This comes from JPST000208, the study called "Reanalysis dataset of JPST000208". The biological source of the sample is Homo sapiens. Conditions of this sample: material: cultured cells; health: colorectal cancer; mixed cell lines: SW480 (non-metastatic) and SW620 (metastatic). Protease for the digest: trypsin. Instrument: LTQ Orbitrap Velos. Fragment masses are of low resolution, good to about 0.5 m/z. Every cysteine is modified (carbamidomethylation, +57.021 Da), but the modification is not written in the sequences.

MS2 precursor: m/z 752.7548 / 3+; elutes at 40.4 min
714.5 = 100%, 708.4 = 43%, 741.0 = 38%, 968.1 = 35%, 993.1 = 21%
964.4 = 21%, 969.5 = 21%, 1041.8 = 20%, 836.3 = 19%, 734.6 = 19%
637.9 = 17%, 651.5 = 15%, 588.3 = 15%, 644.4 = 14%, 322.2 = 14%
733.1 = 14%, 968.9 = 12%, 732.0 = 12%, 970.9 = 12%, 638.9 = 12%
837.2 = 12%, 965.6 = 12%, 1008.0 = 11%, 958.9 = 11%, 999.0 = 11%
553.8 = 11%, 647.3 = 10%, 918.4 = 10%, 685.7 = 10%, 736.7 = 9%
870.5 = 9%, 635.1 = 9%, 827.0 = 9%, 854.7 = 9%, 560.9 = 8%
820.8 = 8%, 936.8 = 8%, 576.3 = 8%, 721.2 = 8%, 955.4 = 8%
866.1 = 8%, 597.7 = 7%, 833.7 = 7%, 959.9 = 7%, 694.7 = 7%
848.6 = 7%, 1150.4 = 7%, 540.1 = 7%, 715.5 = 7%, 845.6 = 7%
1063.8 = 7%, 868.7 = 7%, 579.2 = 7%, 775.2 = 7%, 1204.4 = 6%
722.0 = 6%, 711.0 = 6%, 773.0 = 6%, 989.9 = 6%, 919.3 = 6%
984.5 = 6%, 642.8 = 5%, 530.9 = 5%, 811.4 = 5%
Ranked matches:
1. DRLLASTLVHSVKKEQEFR	99%
PTMs: none
Chemical formula: C99H166N30O30
Theoretical neutral mass: 2255.2386 Da
Precursor mass error: +1.8 ppm
Intensity explained: 53%
Cleavages seen: 12 of 18
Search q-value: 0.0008
Species: Homo sapiens
Measured neutral mass: 2255.243 Da
Peak annotations:
ion	m/z
y2	322.2
b10^2	553.8
y9^2	576.3
y4	579.2
b11-18^2	588.3
b12-18^2	637.9
y10^2	644.4
b12^2	647.3
y5	708.4
b13^2	711.0
y18^3	714.5
b14^2	775.2
y6	836.3
y6 isotope	837.2
b8	870.5
y16^2	936.8
y7	964.4
y7 isotope	965.6
b17^2	968.1
b9	969.5
y17^2	993.1
b18^2	1041.8
y9	1150.4